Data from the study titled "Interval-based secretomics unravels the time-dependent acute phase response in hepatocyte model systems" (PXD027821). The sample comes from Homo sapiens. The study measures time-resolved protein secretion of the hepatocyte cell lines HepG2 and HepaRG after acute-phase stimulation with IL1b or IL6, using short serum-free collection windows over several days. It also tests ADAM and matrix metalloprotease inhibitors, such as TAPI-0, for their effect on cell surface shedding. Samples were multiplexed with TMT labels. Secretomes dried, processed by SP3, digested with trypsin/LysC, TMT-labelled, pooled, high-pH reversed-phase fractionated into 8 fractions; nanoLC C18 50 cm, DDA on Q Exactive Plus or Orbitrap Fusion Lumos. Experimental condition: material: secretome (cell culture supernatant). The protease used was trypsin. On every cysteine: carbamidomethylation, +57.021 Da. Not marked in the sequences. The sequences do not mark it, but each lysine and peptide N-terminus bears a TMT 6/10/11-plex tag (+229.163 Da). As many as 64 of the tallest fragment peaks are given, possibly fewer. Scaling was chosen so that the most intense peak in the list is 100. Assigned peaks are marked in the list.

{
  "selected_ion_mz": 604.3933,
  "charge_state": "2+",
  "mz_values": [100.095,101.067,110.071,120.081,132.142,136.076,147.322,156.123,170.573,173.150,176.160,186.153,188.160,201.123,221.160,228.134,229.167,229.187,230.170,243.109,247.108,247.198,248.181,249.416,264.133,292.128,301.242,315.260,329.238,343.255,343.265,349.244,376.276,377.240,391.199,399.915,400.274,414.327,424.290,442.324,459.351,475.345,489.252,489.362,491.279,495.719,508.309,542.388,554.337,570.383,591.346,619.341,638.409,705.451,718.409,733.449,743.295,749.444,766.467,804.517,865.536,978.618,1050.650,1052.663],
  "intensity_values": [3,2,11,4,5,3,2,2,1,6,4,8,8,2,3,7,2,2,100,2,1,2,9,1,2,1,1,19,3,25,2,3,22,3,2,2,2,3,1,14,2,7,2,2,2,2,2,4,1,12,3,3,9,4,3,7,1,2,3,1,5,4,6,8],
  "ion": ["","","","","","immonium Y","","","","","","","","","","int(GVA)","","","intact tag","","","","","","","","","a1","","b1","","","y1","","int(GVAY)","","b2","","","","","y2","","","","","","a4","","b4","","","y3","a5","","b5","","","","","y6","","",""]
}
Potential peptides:
- LGVAYVK [probable]
Mods: only the fixed ones
Calculated monoisotopic mass: 1206.7742 Da
Mass error: -1.8 ppm
Species: Homo sapiens
Observed mass: 1206.772 Da
Order taken from the database: V3-A4